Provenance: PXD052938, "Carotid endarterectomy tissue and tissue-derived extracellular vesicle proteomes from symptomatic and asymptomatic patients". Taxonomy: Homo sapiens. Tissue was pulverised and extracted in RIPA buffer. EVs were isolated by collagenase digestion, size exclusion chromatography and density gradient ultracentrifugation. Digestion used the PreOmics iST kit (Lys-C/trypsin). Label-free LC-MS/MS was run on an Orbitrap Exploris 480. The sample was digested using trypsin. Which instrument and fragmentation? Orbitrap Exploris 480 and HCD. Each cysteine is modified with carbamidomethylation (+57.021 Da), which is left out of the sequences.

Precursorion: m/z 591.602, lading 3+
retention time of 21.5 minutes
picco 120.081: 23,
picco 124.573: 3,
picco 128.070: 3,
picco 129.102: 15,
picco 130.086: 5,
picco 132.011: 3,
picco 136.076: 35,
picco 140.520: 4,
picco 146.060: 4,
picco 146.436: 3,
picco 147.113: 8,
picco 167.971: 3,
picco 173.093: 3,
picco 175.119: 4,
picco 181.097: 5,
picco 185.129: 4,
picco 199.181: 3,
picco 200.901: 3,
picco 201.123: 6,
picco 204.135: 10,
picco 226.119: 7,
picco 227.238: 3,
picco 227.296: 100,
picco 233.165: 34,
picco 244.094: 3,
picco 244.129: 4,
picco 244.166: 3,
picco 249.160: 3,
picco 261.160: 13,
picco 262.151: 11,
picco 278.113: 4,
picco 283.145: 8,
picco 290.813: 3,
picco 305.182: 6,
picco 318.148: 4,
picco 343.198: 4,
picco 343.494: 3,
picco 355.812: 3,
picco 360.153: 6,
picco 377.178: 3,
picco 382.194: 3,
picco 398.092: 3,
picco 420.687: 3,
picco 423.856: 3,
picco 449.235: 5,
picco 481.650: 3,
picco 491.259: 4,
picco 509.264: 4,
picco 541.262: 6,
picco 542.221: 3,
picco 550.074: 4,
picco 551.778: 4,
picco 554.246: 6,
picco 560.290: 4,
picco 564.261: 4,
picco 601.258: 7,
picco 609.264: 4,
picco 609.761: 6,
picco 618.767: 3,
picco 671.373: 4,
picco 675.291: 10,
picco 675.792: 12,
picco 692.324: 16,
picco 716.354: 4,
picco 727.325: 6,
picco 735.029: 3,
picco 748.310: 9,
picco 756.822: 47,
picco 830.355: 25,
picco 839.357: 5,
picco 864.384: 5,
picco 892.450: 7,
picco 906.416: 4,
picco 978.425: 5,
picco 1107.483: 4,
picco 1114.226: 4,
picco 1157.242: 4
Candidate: IFYNQQ(deam)NHYDGSTGK (confidence 60%) or IFYN(deam)QQNHYDGSTGK (confidence 20%) or IFYNQQN(deam)HYDGSTGK (confidence 15%) or IFYNQ(deam)QNHYDGSTGK (confidence 5%)
Same sequence; the site is what is uncertain.
From protein: Adiponectin (ADIPOQ, Q15848) | Protein's organism: Homo sapiens | Measured neutral mass: 1771.784 Da
What each peak is (best match):
120.081: F immonium
129.102: y1-H2O
130.086: y1-NH3
136.076: Y immonium
147.113: y1
204.135: y2
233.165: a2
244.094: int. Q(deam)N
261.160: b2
278.113: int. YN
305.182: y3
449.235: y5
564.261: y6
609.264: y11-H2O++
609.761: y11-NH3++
675.291: y12++
675.792: y12++ iso1
727.325: y7
748.310: y13-NH3++
756.822: y13++
830.355: y14++
864.384: y8
978.425: y9